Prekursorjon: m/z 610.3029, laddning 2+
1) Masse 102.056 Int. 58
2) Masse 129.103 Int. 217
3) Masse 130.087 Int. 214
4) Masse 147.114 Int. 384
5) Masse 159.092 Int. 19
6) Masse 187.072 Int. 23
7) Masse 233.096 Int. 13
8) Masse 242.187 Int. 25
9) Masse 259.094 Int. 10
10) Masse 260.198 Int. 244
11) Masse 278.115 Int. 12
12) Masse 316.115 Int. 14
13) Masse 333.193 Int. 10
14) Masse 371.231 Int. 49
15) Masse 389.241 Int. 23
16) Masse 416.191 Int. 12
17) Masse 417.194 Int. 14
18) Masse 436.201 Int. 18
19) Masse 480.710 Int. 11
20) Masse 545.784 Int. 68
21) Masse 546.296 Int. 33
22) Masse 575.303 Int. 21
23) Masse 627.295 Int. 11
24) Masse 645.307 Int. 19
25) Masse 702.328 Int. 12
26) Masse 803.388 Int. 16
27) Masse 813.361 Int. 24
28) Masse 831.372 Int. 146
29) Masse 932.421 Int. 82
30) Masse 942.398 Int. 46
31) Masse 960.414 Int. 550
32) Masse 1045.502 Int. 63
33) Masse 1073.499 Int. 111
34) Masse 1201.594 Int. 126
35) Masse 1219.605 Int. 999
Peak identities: 147.11 [y1 +K], 260.20 [y2 +I], 389.24 [y3 +E], 575.30 [y5 +GE], 545.78 [y9++], 417.19 [b3 +EMR], 645.31 [b5 +EV], 702.33 [b6 +G], 831.37 [b7 +E], 416.19 [b7++], 960.41 [b8 +E], 480.71 [b8++], 1073.50 [b9 +I], 129.10 [y1-H2O], 130.09 [y1-NH3], 242.19 [y2-H2O], 371.23 [y3-H2O], 627.30 [b5-H2O], 813.36 [b7-H2O], 942.40 [b8-H2O], 102.06 [a1], 233.10 [a2], 932.42 [a8], 1045.50 [a9], 1219.61 [prec], 187.07 [int GE], 259.09 [int EE], 316.12 [int GEE]
Peptide candidates:
1. EMREVGEEIK - 0.99
Modified residues: none; Molecular formula: C50H86N14O19S; Monoisotopic mass: 1218.5914 Da; Cleavages seen: 7 of 9; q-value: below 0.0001; Source protein: Serine--tRNA ligase (serS, P37464); Neutral mass: 1218.591 Da; Order not fixed by the main ion series: M2-R3, E4-V5

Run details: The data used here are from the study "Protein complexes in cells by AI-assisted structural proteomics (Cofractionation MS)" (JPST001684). The sample originates from Bacillus subtilis subsp. subtilis str. 168. Recorded for this sample: strain: 168. Digestion was done with trypsin. What were the spectra measured on? Q Exactive.